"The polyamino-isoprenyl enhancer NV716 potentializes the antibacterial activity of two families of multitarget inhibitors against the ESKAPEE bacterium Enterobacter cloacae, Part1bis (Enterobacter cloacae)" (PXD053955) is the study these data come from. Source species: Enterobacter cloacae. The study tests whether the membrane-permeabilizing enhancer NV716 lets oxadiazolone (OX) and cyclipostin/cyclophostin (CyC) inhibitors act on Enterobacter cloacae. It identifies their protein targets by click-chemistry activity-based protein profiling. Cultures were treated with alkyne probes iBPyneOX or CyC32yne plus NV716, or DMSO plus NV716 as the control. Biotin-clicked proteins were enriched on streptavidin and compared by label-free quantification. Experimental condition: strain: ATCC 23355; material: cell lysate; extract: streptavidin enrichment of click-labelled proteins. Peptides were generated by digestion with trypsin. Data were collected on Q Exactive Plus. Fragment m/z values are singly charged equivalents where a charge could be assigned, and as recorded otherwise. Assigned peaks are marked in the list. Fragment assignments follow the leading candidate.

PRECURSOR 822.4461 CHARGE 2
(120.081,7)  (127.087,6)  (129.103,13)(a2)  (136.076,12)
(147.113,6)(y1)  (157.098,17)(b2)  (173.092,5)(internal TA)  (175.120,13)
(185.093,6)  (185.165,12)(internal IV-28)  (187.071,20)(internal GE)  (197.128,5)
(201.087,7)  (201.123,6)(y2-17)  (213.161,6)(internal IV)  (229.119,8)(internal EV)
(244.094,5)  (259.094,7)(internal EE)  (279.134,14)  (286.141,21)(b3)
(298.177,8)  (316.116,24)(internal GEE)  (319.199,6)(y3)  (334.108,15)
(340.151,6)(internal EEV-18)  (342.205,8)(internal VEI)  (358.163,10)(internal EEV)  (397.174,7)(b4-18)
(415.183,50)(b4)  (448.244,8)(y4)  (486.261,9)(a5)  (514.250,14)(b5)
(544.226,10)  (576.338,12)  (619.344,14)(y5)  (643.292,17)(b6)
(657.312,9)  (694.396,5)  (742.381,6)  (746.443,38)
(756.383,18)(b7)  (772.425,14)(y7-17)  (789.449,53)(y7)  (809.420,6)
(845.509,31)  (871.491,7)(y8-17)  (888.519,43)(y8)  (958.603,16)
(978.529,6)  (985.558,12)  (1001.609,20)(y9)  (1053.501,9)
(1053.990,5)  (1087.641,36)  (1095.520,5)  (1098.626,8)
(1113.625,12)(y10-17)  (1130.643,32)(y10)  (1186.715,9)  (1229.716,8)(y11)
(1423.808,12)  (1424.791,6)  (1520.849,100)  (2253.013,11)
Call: VGEEVEIVGIK[+43.0058]ETAK
Estimated confidence: 0.90
PTMs: carbamylation on K11 | Formula: C71H122N18O26 | Monoisotopic mass: 1642.8778 Da | Precursor error: -0.1 ppm | Bonds covered: 11 of 14 | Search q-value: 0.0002